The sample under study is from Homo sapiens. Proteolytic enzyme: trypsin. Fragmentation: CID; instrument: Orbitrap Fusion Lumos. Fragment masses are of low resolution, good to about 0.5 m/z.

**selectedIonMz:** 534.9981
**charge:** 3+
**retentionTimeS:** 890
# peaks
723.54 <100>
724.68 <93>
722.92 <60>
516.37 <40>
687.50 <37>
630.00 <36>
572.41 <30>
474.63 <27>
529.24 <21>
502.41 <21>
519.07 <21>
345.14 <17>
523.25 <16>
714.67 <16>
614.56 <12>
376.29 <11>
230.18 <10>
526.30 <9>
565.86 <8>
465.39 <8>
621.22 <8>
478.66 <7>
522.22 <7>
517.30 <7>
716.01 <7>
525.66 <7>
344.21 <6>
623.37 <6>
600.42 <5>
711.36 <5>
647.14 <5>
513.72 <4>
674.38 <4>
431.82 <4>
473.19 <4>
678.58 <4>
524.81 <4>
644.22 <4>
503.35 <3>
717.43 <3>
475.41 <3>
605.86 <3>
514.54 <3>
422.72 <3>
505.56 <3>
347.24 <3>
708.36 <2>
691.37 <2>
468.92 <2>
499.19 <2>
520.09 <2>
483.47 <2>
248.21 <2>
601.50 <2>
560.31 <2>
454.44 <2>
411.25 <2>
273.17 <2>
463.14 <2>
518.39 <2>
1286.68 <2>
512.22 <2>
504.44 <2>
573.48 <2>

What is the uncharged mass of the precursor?
Taking the proton mass 1.00728 off the m/z and then multiplying by 3 gives 1601.972 Da.

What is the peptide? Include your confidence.
- [+229.1629]-DQSNK[+229.1629]PVK[+229.1629] - 0.99

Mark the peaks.
345.14: b_1; 376.29: y_1; 465.39: y_4 2+; 473.19: b_2; 516.37: b_5 2+; 529.24: p-H2O 3+; 560.31: b_3; 565.86: y_6 2+; 572.41: y_3; 573.48: y_3 isotope; 614.56: b_7 2+; 621.22: y_7-H2O 2+ or y_7-NH3 2+; 630.00: y_7 2+; 674.38: b_4

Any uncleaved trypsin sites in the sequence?
Missed sites: 0.

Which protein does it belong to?
Little elongation complex subunit 1 (ICE1, Q9Y2F5), residues 1562 to 1569.